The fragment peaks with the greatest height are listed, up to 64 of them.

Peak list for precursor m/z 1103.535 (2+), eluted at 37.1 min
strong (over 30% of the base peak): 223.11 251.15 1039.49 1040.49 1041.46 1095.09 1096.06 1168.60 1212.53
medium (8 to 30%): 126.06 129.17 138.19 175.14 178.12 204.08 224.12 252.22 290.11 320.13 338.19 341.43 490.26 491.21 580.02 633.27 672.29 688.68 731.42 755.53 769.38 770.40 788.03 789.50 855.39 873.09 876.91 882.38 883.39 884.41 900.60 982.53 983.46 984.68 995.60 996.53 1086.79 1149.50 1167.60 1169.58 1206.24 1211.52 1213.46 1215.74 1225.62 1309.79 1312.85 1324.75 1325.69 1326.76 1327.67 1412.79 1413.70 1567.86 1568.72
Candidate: HISSSQELLGDGPPGPGSPMSR 99%
Calculated monoisotopic mass: 2205.0484 Da
Intensity explained: 37%
Residues whose order the peaks leave open: H1-I2, S4-E7, G10-D11, P13-G15, P16-S18, P19-S21
Assignments:
  175.14 y1
  223.11 a2
  251.15 b2
  320.13 b3-H2O
  338.19 b3
  490.26 y4
  491.21 y4 isotope
  731.42 y7
  769.38 b7
  882.38 b8
  982.53 y10
  983.46 y10 isotope
  995.60 b9
  1039.49 y11
  1149.50 b11-H2O
  1167.60 b11
  1211.52 y13
  1324.75 y14
  1325.69 y14 isotope

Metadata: organism=Mus musculus. Recorded for this sample: strain: Swiss; material: brain synaptic membrane fraction; time: postnatal day 15; extract: immunoprecipitation, on-bead tryptic digest. Proteins were cut into peptides with trypsin. Instrument: Orbitrap Fusion Lumos (fragmentation by HCD). Fragments were measured at unit resolution, so match them within 0.5 m/z.